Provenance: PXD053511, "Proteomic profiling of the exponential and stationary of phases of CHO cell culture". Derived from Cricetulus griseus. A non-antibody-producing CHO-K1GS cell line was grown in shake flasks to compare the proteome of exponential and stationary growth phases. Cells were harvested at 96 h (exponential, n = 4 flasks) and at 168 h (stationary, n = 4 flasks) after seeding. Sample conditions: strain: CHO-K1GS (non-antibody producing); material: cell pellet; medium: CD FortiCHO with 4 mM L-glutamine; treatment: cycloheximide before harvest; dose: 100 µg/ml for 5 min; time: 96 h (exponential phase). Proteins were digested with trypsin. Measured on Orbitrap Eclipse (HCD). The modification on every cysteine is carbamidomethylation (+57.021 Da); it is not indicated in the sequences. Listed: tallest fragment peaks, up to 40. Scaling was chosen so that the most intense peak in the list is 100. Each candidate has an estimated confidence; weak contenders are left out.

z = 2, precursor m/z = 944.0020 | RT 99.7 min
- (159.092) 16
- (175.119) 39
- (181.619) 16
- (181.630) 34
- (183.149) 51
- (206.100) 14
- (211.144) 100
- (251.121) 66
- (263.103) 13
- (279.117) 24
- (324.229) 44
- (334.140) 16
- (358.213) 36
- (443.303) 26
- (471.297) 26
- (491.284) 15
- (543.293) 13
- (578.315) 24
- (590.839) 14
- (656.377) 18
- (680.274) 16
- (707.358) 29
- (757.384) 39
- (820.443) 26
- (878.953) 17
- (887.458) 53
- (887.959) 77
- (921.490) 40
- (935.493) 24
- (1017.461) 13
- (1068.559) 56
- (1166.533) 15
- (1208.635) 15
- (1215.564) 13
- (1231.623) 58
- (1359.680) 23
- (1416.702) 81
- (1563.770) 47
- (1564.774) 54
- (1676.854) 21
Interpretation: LPLFGQYFTLESSGTVK, 0.99
Modified residues: none
Formula: C89H135N19O26
Mass error: +3.6 ppm
Backbone bonds with an ion: 12 of 16
Precursor neutral mass: 1885.989 Da
Order not shown by the fragments: S13-K17
Ions assigned: 183.15 = a2, 211.14 = b2, 324.23 = b3, 358.21 = internal PLF, 443.30 = a4, 471.30 = b4, 491.28 = y5, 543.29 = internal PLFGQ, 578.32 = y6, 656.38 = b6, 707.36 = y7, 820.44 = y8, 878.95 = y16-NH3^2+, 887.46 = y16^2+, 887.96 = y16^2+ 13C, 921.49 = y9, 935.49 = p-NH3^2+, 1068.56 = y10, 1231.62 = y11, 1359.68 = y12, 1416.70 = y13, 1563.77 = y14, 1564.77 = y14 13C, 1676.85 = y15